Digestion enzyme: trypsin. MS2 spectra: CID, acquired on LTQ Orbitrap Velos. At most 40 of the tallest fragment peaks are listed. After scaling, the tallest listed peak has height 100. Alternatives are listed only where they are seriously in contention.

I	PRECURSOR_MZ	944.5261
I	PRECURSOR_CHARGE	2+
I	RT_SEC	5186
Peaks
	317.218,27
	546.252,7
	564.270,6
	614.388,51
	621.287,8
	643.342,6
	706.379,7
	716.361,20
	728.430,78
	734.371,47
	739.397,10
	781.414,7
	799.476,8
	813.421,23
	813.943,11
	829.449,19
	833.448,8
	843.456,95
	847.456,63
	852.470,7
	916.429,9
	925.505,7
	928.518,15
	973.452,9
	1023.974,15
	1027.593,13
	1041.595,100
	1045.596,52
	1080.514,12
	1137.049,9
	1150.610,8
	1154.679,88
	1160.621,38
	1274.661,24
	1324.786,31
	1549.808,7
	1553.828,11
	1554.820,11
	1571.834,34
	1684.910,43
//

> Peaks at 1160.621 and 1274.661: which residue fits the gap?
Difference 114.040, in line with asparagine (N) (residue mass 114.043).

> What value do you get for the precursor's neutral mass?
M = (m/z − 1.00728) × 2 = 1887.038 Da.

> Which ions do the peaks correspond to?
317.218  y3
546.252  b5-18
564.270  b5
614.388  y6
621.287  b6
706.379  a7
716.361  b7-18
728.430  y7
734.371  b7
829.449  b8-18
843.456  y8
847.456  b8
852.470  y16^2+
925.505  y9-17
928.518  b9-18
1041.595  y10
1045.596  b10
1154.679  y11
1160.621  b11
1274.661  b12
1324.786  y13
1553.828  b15-18
1554.820  b15-18 M+1
1571.834  b15
1684.910  b16

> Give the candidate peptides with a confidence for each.
ALESYGIIVVDNPSIIGK
How sure: 0.99
Alternatives: nothing close